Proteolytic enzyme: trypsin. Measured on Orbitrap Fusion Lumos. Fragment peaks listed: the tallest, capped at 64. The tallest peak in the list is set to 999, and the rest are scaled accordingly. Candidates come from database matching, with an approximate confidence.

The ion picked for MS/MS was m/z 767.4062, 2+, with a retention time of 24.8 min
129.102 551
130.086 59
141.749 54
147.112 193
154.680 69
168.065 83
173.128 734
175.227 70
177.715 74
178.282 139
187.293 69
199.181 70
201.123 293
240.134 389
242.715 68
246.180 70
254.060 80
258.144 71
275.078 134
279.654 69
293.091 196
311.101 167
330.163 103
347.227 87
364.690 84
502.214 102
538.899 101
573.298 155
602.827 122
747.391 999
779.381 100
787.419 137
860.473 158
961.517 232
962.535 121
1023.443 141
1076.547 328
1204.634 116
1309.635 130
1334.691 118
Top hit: TVEKN[Deamidated]TLPSSETVK
Chance of being right: 99%
Mods: deamidation on N5
Elemental formula: C65H112N16O26
Precursor error: +2.9 ppm
Explained intensity: 67%
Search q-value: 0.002
Order not fixed by the main ion series: T1-V2, P8-E11
Assigned peaks:
y1-H2O	129.102
y1-NH3	130.086
y1	147.112
a2	173.128
b2	201.123
internal EK-H2O	240.134
y2	246.180
internal EK	258.144
b3	330.163
y3	347.227
internal PSSET	502.214
y11++	602.827
y7	747.391
b7	787.419
y8	860.473
y9	961.517
y10	1076.547
y11	1204.634